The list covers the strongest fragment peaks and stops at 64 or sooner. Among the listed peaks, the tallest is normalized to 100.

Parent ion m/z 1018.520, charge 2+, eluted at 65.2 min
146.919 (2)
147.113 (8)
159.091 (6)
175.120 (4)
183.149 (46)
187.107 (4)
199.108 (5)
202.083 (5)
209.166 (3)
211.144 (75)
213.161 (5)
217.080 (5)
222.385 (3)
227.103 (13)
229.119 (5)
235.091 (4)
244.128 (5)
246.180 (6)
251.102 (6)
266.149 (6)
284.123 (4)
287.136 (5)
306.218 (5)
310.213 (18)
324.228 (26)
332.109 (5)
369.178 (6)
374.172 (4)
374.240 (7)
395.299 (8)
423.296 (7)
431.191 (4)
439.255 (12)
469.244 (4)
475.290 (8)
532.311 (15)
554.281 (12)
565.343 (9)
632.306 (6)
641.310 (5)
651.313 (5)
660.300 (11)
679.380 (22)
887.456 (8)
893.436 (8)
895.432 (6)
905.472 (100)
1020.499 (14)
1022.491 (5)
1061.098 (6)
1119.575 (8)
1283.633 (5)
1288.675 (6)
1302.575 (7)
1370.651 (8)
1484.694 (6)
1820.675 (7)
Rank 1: LPIVEDSYVDPEFGTGAVK
ID confidence: 90%
Next best: nothing close
Modifications: none | Elemental formula: C93H142N20O31 | Calculated mass: 2035.0150 Da | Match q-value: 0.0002 | From protein: Valine--tRNA ligase, mitochondrial (MMYC01_200826, A0A175WFP5) | Order not fixed by the main ion series: L1-P2, D6-Y8, P11-E12, G16-A17
Assignments:
m/z 147.113: y1
m/z 183.149: a2
m/z 199.108: int. PE-CO
m/z 211.144: b2
m/z 213.161: int. IV
m/z 227.103: int. PE
m/z 229.119: int. VE
m/z 246.180: y2
m/z 251.102: int. SY
m/z 287.136: int. GTGA
m/z 306.218: b3-H2O
m/z 310.213: int. PIV
m/z 324.228: b3
m/z 332.109: int. EDS
m/z 374.172: int. PEF
m/z 374.240: y4
m/z 395.299: a4
m/z 423.296: b4
m/z 431.191: int. PEFG
m/z 439.255: int. PIVE
m/z 475.290: y5
m/z 532.311: y6
m/z 554.281: int. PIVED
m/z 641.310: int. PIVEDS
m/z 679.380: y7
m/z 887.456: y9-H2O
m/z 905.472: y9
m/z 1020.499: y10
m/z 1119.575: y11
m/z 1484.694: y14

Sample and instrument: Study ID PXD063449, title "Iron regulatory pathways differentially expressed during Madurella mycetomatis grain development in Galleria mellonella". Source species: Madurella mycetomatis. Conditions of this sample: strain: MM55; material: mycelia; treatment: iron limitation; time: 7 days; medium: iron-deplete yeast nitrogen base with glucose and glutamine, pH 6.5; extract: SDS lysate, FASP tryptic digest. The digestion used trypsin. Data were collected with HCD fragmentation on Q Exactive.